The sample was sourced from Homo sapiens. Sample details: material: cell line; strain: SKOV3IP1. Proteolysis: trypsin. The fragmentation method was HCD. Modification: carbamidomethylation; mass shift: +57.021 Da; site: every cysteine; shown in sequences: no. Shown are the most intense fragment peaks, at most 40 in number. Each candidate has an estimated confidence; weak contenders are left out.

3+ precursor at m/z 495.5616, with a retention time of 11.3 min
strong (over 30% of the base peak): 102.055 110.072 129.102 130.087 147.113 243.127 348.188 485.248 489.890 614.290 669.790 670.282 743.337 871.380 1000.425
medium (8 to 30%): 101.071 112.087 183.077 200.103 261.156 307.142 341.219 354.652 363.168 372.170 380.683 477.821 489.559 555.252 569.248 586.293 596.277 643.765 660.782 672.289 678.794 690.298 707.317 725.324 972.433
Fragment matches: 147.113 y1+, 261.156 y2+, 348.188 y3+, 707.317 y11++, 200.103 b2+, 485.248 b4+, 243.127 b4++, 614.290 b5+, 743.337 b6+, 372.170 b6++, 871.380 b7+, 1000.425 b8+, 569.248 b9++, 669.790 b11++, 129.102 y1-H2O+, 130.087 y1-NH3+, 183.077 b2-NH3+, 596.277 b5-H2O+, 725.324 b6-H2O+, 363.168 b6-H2O++, 660.782 b11-H2O++, 586.293 a5+, 972.433 a8+, 489.559 p-H2O+++, 489.890 p-NH3+++, 101.071 Imm-Q, 102.055 Imm-E, 110.072 Imm-H, 112.087 Imm-R-NH3
Suggested sequence: AQREEEQEHSNK
P(correct): 99%
Not ruled out: none in contention
Modified residues: none; Formula: C58H93N21O25; Calculated mass: 1483.6651 Da; Matched intensity: 85%; Bonds covered: 10 of 11; Protein match: Nucleolar GTP-binding protein 2 (GNL2, Q13823); Residues whose order the peaks leave open: R3-E4